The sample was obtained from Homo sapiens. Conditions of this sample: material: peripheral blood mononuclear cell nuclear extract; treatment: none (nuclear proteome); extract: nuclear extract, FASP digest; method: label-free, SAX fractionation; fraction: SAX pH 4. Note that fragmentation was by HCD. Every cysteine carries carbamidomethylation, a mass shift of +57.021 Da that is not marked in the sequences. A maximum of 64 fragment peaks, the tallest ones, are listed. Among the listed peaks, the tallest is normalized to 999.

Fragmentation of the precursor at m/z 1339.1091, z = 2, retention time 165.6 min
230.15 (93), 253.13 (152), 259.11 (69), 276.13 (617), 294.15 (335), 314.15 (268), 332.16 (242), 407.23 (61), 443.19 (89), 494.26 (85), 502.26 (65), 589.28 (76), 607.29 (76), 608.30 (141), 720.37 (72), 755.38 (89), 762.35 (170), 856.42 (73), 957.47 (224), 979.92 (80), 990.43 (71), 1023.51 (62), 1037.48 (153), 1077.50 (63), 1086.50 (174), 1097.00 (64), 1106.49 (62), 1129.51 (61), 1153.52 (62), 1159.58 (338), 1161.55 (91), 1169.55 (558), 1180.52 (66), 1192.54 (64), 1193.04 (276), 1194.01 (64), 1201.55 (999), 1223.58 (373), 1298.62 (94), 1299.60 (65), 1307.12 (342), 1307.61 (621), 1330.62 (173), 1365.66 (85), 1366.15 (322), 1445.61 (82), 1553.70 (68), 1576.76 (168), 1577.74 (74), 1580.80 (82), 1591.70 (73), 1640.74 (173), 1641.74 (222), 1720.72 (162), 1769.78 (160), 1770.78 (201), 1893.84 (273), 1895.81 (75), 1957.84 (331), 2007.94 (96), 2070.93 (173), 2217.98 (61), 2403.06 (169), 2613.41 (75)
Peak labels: 1201.55 (y21^2) | 1307.61 (p-CH4SO^2 13C) | 276.13 (b2) | 1169.55 (y21-CH4SO^2) | 1223.58 (y10) | 1307.12 (p-CH4SO^2) | 1159.58 (y10-CH4SO) | 294.15 (y2) | 1957.84 (y17) | 1193.04 (y21-NH3^2) | 1893.84 (y17-CH4SO) | 314.15 (int PSF-H2O) | 332.16 (int PSF) | 957.47 (y8) | 1641.74 (y14 13C) | 1770.78 (y15 13C) | 1086.50 (y9) | 2070.93 (y18) | 1640.74 (y14) | 1330.62 (p-NH3^2) | 1720.72 (b15) | 1769.78 (y15) | 1037.48 (b9) | 608.30 (y5) | 230.15 (y2-CH4SO) | 443.19 (b4-NH3) | 755.38 (y6) | 494.26 (y4) | 589.28 (b5-H2O) | 607.29 (b5) | 1591.70 (b14) | 856.42 (y7) | 720.37 (b6) | 259.11 (b2-NH3) | 1553.70 (y13) | 502.26 (int PSFLG) | 1192.54 (b21^2) | 1106.49 (b10-H2O) | 2217.98 (y19) | 407.23 (y3)
Call: FQPSFLGMESCGIHETTFNSIM[Oxidation]K, probability 0.99
Modified residues: oxidation on M22
Calculated monoisotopic mass: 2676.2022 Da
Intensity explained: 78%
Precursor neutral mass: 2676.204 Da